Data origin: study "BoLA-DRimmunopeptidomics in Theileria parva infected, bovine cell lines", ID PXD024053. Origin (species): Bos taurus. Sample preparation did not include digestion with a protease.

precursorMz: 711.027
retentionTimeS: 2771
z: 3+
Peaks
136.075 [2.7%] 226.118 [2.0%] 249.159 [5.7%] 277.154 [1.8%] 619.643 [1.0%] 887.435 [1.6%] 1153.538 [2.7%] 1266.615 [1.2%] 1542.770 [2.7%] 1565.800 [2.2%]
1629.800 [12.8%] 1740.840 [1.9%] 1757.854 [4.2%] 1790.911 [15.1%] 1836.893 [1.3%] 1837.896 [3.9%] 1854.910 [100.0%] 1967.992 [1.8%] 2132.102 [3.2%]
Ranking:
#1 YLPQSYLIHEHM(+15.99)VITDR, 99%
PTMs: oxidation on M12
Chemical formula: C96H147N25O28S
Backbone bonds with an ion: 8 of 16
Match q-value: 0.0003
Residues whose order the peaks leave open: Y6-L7, H9-E10, H11-R17
Peak annotations: 136.075 is imm. Y; 226.118 is int PQ; 249.159 is a2; 277.154 is b2; 887.435 is y7; 1153.538 is y9; 1266.615 is y10; 1542.770 is y12; 1565.800 is y13-64; 1629.800 is y13; 1740.840 is y14-17; 1757.854 is y14; 1790.911 is y15-64; 1836.893 is y15-18; 1837.896 is y15-17; 1854.910 is y15; 1967.992 is y16